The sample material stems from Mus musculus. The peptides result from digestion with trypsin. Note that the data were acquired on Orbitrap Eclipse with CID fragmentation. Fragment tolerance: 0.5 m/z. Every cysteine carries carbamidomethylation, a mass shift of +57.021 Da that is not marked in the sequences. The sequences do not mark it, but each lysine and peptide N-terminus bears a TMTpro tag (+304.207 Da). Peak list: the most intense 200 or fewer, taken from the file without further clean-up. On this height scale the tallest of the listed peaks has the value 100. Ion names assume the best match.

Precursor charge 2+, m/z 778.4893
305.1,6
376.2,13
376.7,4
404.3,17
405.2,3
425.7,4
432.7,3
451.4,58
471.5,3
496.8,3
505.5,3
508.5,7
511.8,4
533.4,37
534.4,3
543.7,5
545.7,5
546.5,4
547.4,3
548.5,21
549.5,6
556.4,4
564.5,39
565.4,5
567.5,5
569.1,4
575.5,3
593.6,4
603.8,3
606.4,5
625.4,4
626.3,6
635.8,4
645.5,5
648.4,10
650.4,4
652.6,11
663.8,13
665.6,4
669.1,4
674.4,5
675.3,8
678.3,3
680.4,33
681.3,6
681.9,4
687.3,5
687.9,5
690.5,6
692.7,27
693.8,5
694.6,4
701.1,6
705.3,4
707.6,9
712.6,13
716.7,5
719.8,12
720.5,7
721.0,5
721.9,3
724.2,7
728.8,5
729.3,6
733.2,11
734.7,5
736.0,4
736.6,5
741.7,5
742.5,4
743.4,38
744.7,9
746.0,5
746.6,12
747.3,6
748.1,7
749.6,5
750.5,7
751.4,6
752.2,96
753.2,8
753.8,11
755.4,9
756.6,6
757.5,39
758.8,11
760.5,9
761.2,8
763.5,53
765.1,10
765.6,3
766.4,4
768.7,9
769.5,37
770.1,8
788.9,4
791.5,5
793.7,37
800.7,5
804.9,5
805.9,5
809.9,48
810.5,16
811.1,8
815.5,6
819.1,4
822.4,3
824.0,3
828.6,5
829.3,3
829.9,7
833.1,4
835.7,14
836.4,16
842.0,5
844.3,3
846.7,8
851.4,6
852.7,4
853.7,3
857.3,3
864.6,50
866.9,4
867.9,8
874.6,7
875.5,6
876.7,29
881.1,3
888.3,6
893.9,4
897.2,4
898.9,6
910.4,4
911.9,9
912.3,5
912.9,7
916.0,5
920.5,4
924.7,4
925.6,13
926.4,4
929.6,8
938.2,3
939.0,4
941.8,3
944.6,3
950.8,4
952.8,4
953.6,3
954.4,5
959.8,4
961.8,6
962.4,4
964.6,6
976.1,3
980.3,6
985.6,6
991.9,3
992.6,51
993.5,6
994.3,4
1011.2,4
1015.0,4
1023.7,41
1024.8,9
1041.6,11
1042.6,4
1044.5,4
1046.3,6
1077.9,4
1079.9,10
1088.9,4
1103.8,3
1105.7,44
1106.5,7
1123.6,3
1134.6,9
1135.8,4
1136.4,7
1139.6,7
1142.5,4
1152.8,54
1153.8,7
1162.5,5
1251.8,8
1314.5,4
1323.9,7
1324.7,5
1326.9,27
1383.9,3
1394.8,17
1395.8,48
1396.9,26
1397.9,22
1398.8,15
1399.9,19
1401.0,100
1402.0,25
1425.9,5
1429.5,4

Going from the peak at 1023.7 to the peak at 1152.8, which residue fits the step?
Measured gap 129.1 versus residue mass 129.0: a match to glutamate (E).

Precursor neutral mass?
Computed: 1554.964 Da. Method: (m/z − 1.00728) × 2.

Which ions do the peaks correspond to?
451.4 y1 +K; 564.5 y2 +L; 692.7 y3 +Q; 763.5 y4 +A; 876.7 y5 +L; 1023.7 y6 +F; 1152.8 y7 +E; 404.3 b1 +V; 533.4 b2 +E; 680.4 b3 +F; 864.6 b5 +LA; 992.6 b6 +Q; 1105.7 b7 +L; 746.6 y4-NH3; 846.7 b5-H2O; 769.5 p-H2O^2+; 405.2 b1 isotope; 534.4 b2 isotope; 565.4 y2 isotope; 681.3 b3 isotope; 693.8 y3 isotope; 993.5 b6 isotope; 1024.8 y6 isotope; 1153.8 y7 isotope

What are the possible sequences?
1. VEFLAQLK (prob. 99%)

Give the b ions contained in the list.
b1, b2, b3, b5, b6 and b7.